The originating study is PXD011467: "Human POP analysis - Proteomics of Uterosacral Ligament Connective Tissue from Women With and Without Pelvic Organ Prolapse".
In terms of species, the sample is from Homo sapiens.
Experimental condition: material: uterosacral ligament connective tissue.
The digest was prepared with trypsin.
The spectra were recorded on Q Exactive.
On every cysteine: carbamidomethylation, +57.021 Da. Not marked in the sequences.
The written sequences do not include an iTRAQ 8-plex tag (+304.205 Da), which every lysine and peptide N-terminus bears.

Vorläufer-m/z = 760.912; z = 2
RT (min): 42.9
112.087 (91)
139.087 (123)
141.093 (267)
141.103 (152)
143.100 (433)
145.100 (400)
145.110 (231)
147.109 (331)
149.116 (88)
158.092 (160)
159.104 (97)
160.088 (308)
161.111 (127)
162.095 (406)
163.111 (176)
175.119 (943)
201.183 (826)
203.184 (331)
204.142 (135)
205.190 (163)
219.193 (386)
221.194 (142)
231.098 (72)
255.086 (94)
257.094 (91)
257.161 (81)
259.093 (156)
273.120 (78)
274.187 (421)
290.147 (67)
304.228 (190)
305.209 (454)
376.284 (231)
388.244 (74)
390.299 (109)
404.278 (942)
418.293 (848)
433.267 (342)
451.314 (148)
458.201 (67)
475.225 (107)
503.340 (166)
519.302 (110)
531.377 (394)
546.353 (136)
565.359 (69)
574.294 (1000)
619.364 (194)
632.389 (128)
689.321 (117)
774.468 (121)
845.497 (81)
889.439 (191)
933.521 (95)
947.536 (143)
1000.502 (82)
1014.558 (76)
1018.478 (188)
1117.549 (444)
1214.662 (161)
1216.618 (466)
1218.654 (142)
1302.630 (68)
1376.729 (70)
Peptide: VVESLDVGQDR (confidence 99%)
PTMs: only the fixed ones
Formula: C57[13C]7H109N18[15N]O23
Monoisotopic mass: 1519.8149 Da
Share of listed intensity explained: 33%
Bonds covered: 8 of 10
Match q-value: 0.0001
Protein's organism: Homo sapiens
Precursor neutral mass: 1519.809 Da
Order not shown by the fragments: S4-L5, G8-Q9
Peak labels: R-NH3 immonium 112.087, y1-NH3 158.092, y1 175.119, y2-NH3 273.120, y2 290.147, a1 376.284, b1 404.278, y4-NH3 458.201, y4 475.225, y5 574.294, b3 632.389, y6 689.321, y8 889.439, b6 947.536, y9 1018.478, y10 1117.549, b9-NH3 1214.662